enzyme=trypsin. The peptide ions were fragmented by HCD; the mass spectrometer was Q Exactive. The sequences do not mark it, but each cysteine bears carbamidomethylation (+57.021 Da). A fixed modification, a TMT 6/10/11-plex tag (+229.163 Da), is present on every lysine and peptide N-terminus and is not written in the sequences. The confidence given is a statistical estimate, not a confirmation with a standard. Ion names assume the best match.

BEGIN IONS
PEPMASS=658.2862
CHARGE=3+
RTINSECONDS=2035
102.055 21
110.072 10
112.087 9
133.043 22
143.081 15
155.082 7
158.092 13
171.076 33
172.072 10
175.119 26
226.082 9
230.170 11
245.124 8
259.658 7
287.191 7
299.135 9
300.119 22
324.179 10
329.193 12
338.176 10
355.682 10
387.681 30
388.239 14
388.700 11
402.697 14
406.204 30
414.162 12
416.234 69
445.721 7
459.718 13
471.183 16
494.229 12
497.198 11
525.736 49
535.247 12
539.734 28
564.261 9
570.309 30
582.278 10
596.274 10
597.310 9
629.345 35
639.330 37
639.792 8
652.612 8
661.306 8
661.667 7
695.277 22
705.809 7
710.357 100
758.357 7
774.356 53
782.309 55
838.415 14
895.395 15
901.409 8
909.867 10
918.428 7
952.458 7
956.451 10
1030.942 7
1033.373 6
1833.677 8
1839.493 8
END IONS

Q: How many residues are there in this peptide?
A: The peptide has 14 residues.

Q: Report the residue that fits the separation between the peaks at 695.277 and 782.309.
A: Observed difference: 87.032. Matching residue: serine (S). Residue mass: 87.032.

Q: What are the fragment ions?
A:
m/z 782.309: y7
m/z 406.204: y4
m/z 539.734: b6^2
m/z 175.119: y1
m/z 133.043: imm C(cam)
m/z 695.277: y6
m/z 102.055: imm E
m/z 895.395: y8
m/z 402.697: b4^2
m/z 459.718: b5^2
m/z 158.092: y1-NH3
m/z 535.247: y5
m/z 230.170: cleaved tag
m/z 338.176: b3^2
m/z 596.274: b7^2
m/z 112.087: imm R-NH3
m/z 639.792: b8^2
m/z 652.612: prec-NH3^3
m/z 901.409: b5-NH3
m/z 245.124: y2-NH3
m/z 918.428: b5

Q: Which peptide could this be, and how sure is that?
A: RCEENCLSCEGSSR
Match confidence: very high, 99%
Other candidates: none